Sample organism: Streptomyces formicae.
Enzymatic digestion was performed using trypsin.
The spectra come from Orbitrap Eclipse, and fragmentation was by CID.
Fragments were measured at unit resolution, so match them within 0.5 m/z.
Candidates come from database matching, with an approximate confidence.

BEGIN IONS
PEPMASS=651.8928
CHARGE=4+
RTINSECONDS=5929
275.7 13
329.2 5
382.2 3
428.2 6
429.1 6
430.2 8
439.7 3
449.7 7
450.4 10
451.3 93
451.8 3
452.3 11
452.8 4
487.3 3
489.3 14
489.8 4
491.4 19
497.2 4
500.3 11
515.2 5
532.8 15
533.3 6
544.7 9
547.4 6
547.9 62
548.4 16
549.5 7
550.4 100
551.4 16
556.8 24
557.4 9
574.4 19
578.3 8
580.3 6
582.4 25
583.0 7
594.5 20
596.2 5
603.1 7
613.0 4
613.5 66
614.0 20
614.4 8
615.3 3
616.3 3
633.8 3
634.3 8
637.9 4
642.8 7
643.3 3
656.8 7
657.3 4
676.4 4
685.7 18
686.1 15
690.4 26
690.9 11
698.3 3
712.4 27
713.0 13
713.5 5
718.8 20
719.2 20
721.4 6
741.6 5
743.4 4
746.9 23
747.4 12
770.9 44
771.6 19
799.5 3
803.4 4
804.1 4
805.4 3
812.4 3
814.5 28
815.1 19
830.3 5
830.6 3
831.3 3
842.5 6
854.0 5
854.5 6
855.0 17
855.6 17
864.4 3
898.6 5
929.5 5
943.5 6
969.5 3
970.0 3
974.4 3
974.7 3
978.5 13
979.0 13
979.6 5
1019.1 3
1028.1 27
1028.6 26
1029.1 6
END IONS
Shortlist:
* [+304.2071]-LGVPQVTLLSEVSVDGGVVK[+304.2071] - secure
Modified residues: a TMTpro tag on the N-terminus and a TMTpro tag on K20; Calculated monoisotopic mass: 2603.5395 Da; Precursor error: +1.0 ppm; Intensity explained: 45%; Protein match: Electron transfer flavoprotein subunit beta (KY5_0897c, A0A291Q352); Protein's organism: Streptomyces formicae; Observed mass: 2603.542 Da; Order not shown by the fragments: L1-V3, P4-Q5, T7-L8, S10-E11, V14-G17
Peak labels: y2++ 275.7 | y1 451.3 | y8++ 532.8 | y2 550.4 | y2 isotope 551.4 | b3 574.4 | y9++ 582.4 | b9++ 613.5 | y11++ 690.4 | b11-H2O++ 712.4 | y12++ 746.9 | b12++ 770.9 | b5 799.5 | b13++ 814.5 | b14-H2O++ 855.0 | b6 898.6 | b17++ 979.0 | b18++ 1028.1